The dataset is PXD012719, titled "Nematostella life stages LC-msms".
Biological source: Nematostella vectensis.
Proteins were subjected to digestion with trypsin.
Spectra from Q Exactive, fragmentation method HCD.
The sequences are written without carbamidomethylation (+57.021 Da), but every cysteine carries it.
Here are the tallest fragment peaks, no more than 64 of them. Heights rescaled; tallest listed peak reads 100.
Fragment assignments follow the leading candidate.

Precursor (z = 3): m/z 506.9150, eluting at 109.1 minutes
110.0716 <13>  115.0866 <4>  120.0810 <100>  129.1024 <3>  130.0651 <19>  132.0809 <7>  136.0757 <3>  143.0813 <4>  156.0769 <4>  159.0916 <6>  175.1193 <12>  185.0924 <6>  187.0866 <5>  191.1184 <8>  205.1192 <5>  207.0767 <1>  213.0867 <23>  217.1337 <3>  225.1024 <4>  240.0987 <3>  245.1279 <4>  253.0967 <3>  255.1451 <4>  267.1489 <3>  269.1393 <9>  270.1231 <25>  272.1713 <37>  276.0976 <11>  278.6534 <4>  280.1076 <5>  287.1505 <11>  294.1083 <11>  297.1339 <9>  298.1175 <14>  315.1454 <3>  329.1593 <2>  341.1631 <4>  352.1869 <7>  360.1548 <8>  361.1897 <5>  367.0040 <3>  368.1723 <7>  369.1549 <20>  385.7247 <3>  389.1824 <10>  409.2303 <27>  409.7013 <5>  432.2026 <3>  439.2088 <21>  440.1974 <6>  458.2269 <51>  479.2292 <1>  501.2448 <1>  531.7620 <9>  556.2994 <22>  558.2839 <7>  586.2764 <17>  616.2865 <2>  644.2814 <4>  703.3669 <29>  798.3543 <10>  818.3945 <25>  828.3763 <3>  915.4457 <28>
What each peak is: no assignments
Top hit: not identified
Observed mass: 1517.723 Da